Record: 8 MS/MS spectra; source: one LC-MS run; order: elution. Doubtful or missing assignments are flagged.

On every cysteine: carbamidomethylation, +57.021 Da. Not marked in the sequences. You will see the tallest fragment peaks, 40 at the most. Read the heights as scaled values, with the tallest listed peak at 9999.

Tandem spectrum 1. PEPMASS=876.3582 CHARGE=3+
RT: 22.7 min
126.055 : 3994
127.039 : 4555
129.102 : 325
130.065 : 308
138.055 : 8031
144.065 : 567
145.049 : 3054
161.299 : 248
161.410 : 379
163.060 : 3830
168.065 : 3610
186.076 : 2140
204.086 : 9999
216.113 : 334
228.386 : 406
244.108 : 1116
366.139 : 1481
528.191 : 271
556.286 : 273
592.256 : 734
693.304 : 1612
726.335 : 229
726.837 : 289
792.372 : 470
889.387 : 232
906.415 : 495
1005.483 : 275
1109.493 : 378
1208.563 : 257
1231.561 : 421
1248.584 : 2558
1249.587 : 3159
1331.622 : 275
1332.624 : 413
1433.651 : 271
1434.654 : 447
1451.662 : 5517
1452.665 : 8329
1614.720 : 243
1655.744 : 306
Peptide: GWVN[Glycan:HexNAc2Hex6]VTSNDEK
Certainty: good, 90%
Not ruled out: nothing close
Matched intensity: 72%
Neutral mass: 2626.053 Da
Peak assignments:
126.055 : 3994 [?]
127.039 : 4555 [?]
129.102 : 325 [y1-18]
130.065 : 308 [?]
138.055 : 8031 [HexNAc fragment oxonium]
144.065 : 567 [HexNAc fragment oxonium]
145.049 : 3054 [?]
161.299 : 248 [?]
161.410 : 379 [?]
163.060 : 3830 [?]
168.065 : 3610 [HexNAc-2H2O oxonium]
186.076 : 2140 [HexNAc-H2O oxonium]
204.086 : 9999 [HexNAc oxonium]
216.113 : 334 [a2]
228.386 : 406 [?]
244.108 : 1116 [b2]
366.139 : 1481 [HexHexNAc oxonium]
528.191 : 271 [Hex2HexNAc oxonium]
556.286 : 273 [b5]
592.256 : 734 [y5]
693.304 : 1612 [y6]
726.335 : 229 [Y1^2+]
726.837 : 289 [Y1^2+ iso1]
792.372 : 470 [y7]
889.387 : 232 [y8-17]
906.415 : 495 [y8]
1005.483 : 275 [y9]
1109.493 : 378 [?]
1208.563 : 257 [?]
1231.561 : 421 [?]
1248.584 : 2558 [Y0]
1249.587 : 3159 [Y0 iso1]
1331.622 : 275 [?]
1332.624 : 413 [?]
1433.651 : 271 [?]
1434.654 : 447 [?]
1451.662 : 5517 [Y1]
1452.665 : 8329 [Y1 iso1]
1614.720 : 243 [?]
1655.744 : 306 [?]

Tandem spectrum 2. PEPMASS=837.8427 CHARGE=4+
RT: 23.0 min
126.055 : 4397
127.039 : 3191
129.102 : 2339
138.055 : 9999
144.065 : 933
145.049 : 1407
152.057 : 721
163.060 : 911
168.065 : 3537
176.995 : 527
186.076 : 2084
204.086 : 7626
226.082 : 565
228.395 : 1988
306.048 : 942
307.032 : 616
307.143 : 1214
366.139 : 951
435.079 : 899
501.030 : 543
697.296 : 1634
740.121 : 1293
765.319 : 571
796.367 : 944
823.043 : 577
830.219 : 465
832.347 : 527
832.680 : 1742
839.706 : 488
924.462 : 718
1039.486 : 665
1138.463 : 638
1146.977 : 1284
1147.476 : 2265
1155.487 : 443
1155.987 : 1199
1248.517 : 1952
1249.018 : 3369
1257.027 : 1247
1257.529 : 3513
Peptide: QDACHNNGTCIDKVGGFECK carrying about 1038 Da of N-glycan of unsettled composition
Certainty: good, 90%
Not ruled out: nothing close
Neutral mass: 3347.342 Da
Peak assignments:
126.055 : 4397 [?]
127.039 : 3191 [?]
129.102 : 2339 [y1-18]
138.055 : 9999 [HexNAc fragment oxonium]
144.065 : 933 [HexNAc fragment oxonium]
145.049 : 1407 [?]
152.057 : 721 [?]
163.060 : 911 [?]
168.065 : 3537 [HexNAc-2H2O oxonium]
176.995 : 527 [?]
186.076 : 2084 [HexNAc-H2O oxonium]
204.086 : 7626 [HexNAc oxonium]
226.082 : 565 [b2-18]
228.395 : 1988 [?]
306.048 : 942 [?]
307.032 : 616 [?]
307.143 : 1214 [y2]
366.139 : 951 [HexHexNAc oxonium]
435.079 : 899 [?]
501.030 : 543 [?]
697.296 : 1634 [y6]
740.121 : 1293 [?]
765.319 : 571 [?]
796.367 : 944 [y7]
823.043 : 577 [?]
830.219 : 465 [?]
832.347 : 527 [?]
832.680 : 1742 [?]
839.706 : 488 [?]
924.462 : 718 [y8]
1039.486 : 665 [y9]
1138.463 : 638 [?]
1146.977 : 1284 [?]
1147.476 : 2265 [?]
1155.487 : 443 [Y0^2+]
1155.987 : 1199 [Y0^2+ iso1]
1248.517 : 1952 [?]
1249.018 : 3369 [?]
1257.027 : 1247 [Y1^2+]
1257.529 : 3513 [Y1^2+ iso1]

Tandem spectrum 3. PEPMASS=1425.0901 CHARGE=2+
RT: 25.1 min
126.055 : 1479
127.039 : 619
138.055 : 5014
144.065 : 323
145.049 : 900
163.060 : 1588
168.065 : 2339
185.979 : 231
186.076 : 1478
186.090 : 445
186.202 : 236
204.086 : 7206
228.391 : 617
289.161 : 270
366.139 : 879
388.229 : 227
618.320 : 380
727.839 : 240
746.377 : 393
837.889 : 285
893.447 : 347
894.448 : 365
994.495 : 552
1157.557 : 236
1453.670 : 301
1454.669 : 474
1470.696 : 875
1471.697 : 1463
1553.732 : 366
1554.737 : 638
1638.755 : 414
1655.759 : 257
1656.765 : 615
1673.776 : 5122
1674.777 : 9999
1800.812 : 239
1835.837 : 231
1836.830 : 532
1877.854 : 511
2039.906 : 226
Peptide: AQN[Glycan:HexNAc2Hex6]YTFQTEVNR
Certainty: good, 90%
Not ruled out: nothing close
Matched intensity: 77%
Neutral mass: 2848.166 Da
Peak assignments:
126.055 : 1479 [?]
127.039 : 619 [?]
138.055 : 5014 [HexNAc fragment oxonium]
144.065 : 323 [HexNAc fragment oxonium]
145.049 : 900 [?]
163.060 : 1588 [?]
168.065 : 2339 [HexNAc-2H2O oxonium]
185.979 : 231 [?]
186.076 : 1478 [HexNAc-H2O oxonium]
186.090 : 445 [?]
186.202 : 236 [?]
204.086 : 7206 [HexNAc oxonium]
228.391 : 617 [?]
289.161 : 270 [y2]
366.139 : 879 [HexHexNAc oxonium]
388.229 : 227 [y3]
618.320 : 380 [y5]
727.839 : 240 [?]
746.377 : 393 [y6]
837.889 : 285 [?]
893.447 : 347 [y7]
894.448 : 365 [y7 iso1]
994.495 : 552 [y8]
1157.557 : 236 [y9]
1453.670 : 301 [?]
1454.669 : 474 [?]
1470.696 : 875 [Y0]
1471.697 : 1463 [Y0 iso1]
1553.732 : 366 [?]
1554.737 : 638 [?]
1638.755 : 414 [?]
1655.759 : 257 [?]
1656.765 : 615 [?]
1673.776 : 5122 [Y1]
1674.777 : 9999 [Y1 iso1]
1800.812 : 239 [?]
1835.837 : 231 [?]
1836.830 : 532 [?]
1877.854 : 511 [?]
2039.906 : 226 [?]

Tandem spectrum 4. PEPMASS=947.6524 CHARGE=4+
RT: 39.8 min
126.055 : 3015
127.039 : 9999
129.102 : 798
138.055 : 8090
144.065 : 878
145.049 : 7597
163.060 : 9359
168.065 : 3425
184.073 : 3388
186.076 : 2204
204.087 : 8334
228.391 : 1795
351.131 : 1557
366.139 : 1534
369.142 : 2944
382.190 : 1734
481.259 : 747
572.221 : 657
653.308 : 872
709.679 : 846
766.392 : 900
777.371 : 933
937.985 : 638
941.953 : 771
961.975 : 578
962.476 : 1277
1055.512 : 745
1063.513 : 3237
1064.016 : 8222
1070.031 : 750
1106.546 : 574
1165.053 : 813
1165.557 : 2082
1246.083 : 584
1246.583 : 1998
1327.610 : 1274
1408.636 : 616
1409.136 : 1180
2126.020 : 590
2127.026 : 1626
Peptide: MIHVGDLPFHN[Glycan:HexNAc2Hex9]GTEVEK
Certainty: good, 90%
Not ruled out: nothing close
Matched intensity: 39%
Neutral mass: 3786.580 Da
Peak assignments:
126.055 : 3015 [?]
127.039 : 9999 [?]
129.102 : 798 [y1-18]
138.055 : 8090 [HexNAc fragment oxonium]
144.065 : 878 [HexNAc fragment oxonium]
145.049 : 7597 [?]
163.060 : 9359 [?]
168.065 : 3425 [HexNAc-2H2O oxonium]
184.073 : 3388 [?]
186.076 : 2204 [HexNAc-H2O oxonium]
204.087 : 8334 [HexNAc oxonium]
228.391 : 1795 [?]
351.131 : 1557 [?]
366.139 : 1534 [HexHexNAc oxonium]
369.142 : 2944 [?]
382.190 : 1734 [b3]
481.259 : 747 [b4]
572.221 : 657 [?]
653.308 : 872 [b6]
709.679 : 846 [?]
766.392 : 900 [b7]
777.371 : 933 [?]
937.985 : 638 [?]
941.953 : 771 [?]
961.975 : 578 [Y0^2+]
962.476 : 1277 [Y0^2+ iso1]
1055.512 : 745 [?]
1063.513 : 3237 [Y1^2+]
1064.016 : 8222 [?]
1070.031 : 750 [?]
1106.546 : 574 [?]
1165.053 : 813 [Y2^2+]
1165.557 : 2082 [Y2^2+ iso1]
1246.083 : 584 [Y3^2+]
1246.583 : 1998 [?]
1327.610 : 1274 [?]
1408.636 : 616 [?]
1409.136 : 1180 [?]
2126.020 : 590 [Y1]
2127.026 : 1626 [?]

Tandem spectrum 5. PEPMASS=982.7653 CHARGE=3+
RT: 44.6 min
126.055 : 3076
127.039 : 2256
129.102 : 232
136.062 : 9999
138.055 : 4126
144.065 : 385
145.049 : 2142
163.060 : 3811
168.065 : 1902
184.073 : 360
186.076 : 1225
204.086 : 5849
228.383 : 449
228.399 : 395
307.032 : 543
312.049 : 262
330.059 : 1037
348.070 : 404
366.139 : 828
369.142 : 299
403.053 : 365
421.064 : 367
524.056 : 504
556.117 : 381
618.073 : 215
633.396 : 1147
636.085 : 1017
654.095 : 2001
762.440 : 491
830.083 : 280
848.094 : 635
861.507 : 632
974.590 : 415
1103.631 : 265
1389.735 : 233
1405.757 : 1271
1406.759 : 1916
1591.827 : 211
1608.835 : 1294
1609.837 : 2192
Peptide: N[Glycan:HexNAc2Hex7]STEIVEPYILK
Certainty: good, 90%
Not ruled out: nothing close
Matched intensity: 44%
Neutral mass: 2945.274 Da
Peak assignments:
126.055 : 3076 [?]
127.039 : 2256 [?]
129.102 : 232 [y1-18]
136.062 : 9999 [?]
138.055 : 4126 [HexNAc fragment oxonium]
144.065 : 385 [HexNAc fragment oxonium]
145.049 : 2142 [?]
163.060 : 3811 [?]
168.065 : 1902 [HexNAc-2H2O oxonium]
184.073 : 360 [b2-18]
186.076 : 1225 [HexNAc-H2O oxonium]
204.086 : 5849 [HexNAc oxonium]
228.383 : 449 [?]
228.399 : 395 [?]
307.032 : 543 [?]
312.049 : 262 [?]
330.059 : 1037 [?]
348.070 : 404 [?]
366.139 : 828 [HexHexNAc oxonium]
369.142 : 299 [?]
403.053 : 365 [?]
421.064 : 367 [?]
524.056 : 504 [?]
556.117 : 381 [?]
618.073 : 215 [?]
633.396 : 1147 [y5]
636.085 : 1017 [?]
654.095 : 2001 [?]
762.440 : 491 [y6]
830.083 : 280 [?]
848.094 : 635 [?]
861.507 : 632 [y7]
974.590 : 415 [y8]
1103.631 : 265 [y9]
1389.735 : 233 [?]
1405.757 : 1271 [Y0]
1406.759 : 1916 [Y0 iso1]
1591.827 : 211 [?]
1608.835 : 1294 [Y1]
1609.837 : 2192 [Y1 iso1]

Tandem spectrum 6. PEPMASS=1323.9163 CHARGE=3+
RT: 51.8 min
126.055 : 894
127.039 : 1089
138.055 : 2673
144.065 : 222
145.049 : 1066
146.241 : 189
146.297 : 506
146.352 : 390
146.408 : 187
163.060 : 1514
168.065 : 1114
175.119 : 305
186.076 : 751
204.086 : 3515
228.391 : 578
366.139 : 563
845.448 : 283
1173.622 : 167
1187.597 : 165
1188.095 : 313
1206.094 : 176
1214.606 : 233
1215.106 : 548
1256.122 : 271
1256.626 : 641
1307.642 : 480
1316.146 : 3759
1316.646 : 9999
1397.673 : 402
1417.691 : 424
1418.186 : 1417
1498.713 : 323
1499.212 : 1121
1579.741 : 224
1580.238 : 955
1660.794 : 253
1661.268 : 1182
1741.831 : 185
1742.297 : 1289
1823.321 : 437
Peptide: none found
Neutral mass: 3968.727 Da

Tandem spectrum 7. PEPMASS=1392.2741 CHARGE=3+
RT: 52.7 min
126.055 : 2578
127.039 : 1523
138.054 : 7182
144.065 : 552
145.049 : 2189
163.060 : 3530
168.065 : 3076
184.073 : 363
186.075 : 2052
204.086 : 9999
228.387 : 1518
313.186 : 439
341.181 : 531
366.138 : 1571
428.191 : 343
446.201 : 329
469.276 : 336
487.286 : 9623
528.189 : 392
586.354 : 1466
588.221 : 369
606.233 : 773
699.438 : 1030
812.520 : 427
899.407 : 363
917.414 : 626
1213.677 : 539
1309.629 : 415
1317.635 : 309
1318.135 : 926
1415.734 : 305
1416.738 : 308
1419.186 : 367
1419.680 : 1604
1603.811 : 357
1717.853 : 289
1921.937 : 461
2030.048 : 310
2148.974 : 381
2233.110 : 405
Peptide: SGPGFCPTIN[Glycan:HexNAc2Hex7]STSDGTNEILVPSGVK
Certainty: good, 90%
Not ruled out: nothing close
Matched intensity: 74%
Neutral mass: 4173.800 Da
Peak assignments:
126.055 : 2578 [?]
127.039 : 1523 [?]
138.054 : 7182 [HexNAc fragment oxonium]
144.065 : 552 [HexNAc fragment oxonium]
145.049 : 2189 [?]
163.060 : 3530 [?]
168.065 : 3076 [HexNAc-2H2O oxonium]
184.073 : 363 [?]
186.075 : 2052 [HexNAc-H2O oxonium]
204.086 : 9999 [HexNAc oxonium]
228.387 : 1518 [?]
313.186 : 439 [?]
341.181 : 531 [int VPSG]
366.138 : 1571 [HexHexNAc oxonium]
428.191 : 343 [b5-18]
446.201 : 329 [b5]
469.276 : 336 [y5-18]
487.286 : 9623 [y5]
528.189 : 392 [Hex2HexNAc oxonium]
586.354 : 1466 [y6]
588.221 : 369 [b6-18]
606.233 : 773 [b6]
699.438 : 1030 [y7]
812.520 : 427 [y8]
899.407 : 363 [b9-18]
917.414 : 626 [b9]
1213.677 : 539 [y12]
1309.629 : 415 [?]
1317.635 : 309 [Y0^2+]
1318.135 : 926 [Y0^2+ iso1]
1415.734 : 305 [y14]
1416.738 : 308 [y14 iso1]
1419.186 : 367 [Y1^2+]
1419.680 : 1604 [?]
1603.811 : 357 [y16]
1717.853 : 289 [y17]
1921.937 : 461 [?]
2030.048 : 310 [?]
2148.974 : 381 [?]
2233.110 : 405 [?]

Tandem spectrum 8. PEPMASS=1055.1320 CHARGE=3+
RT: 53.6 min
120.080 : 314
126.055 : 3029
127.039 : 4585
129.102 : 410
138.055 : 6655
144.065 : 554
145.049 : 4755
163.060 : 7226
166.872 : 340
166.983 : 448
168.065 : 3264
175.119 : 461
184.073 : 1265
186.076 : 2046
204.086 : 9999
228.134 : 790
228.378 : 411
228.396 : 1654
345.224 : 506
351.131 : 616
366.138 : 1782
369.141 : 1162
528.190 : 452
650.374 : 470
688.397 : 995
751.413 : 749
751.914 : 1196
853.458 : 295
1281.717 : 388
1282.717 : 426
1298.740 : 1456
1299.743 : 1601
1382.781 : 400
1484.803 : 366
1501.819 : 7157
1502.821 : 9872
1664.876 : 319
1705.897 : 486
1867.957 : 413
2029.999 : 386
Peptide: INLGN[Glycan:HexNAc2Hex9]VTLEGLR
Certainty: good, 90%
Not ruled out: nothing close
Matched intensity: 62%
Neutral mass: 3162.374 Da
Peak assignments:
120.080 : 314 [?]
126.055 : 3029 [?]
127.039 : 4585 [?]
129.102 : 410 [?]
138.055 : 6655 [HexNAc fragment oxonium]
144.065 : 554 [HexNAc fragment oxonium]
145.049 : 4755 [?]
163.060 : 7226 [?]
166.872 : 340 [?]
166.983 : 448 [?]
168.065 : 3264 [HexNAc-2H2O oxonium]
175.119 : 461 [y1]
184.073 : 1265 [?]
186.076 : 2046 [HexNAc-H2O oxonium]
204.086 : 9999 [HexNAc oxonium]
228.134 : 790 [b2]
228.378 : 411 [?]
228.396 : 1654 [?]
345.224 : 506 [y3]
351.131 : 616 [?]
366.138 : 1782 [HexHexNAc oxonium]
369.141 : 1162 [?]
528.190 : 452 [Hex2HexNAc oxonium]
650.374 : 470 [?]
688.397 : 995 [y6]
751.413 : 749 [Y1^2+]
751.914 : 1196 [Y1^2+ iso1]
853.458 : 295 [?]
1281.717 : 388 [?]
1282.717 : 426 [?]
1298.740 : 1456 [Y0]
1299.743 : 1601 [Y0 iso1]
1382.781 : 400 [?]
1484.803 : 366 [?]
1501.819 : 7157 [Y1]
1502.821 : 9872 [Y1 iso1]
1664.876 : 319 [?]
1705.897 : 486 [?]
1867.957 : 413 [?]
2029.999 : 386 [?]

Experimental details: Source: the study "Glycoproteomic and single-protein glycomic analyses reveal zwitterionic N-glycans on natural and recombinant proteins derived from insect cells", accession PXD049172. Organisms in this study: Spodoptera frugiperda and Trichoplusia ni. Conditions of this sample: strain: Sf9; material: whole cell lysate; medium: IPL-41 medium without additives; time: 4 days; extract: tryptic glycopeptides, IP-HILIC enriched; fraction: IP-HILIC fraction 35. Digestion protease: trypsin. Measurements were performed with Orbitrap Exploris 480 as the instrument.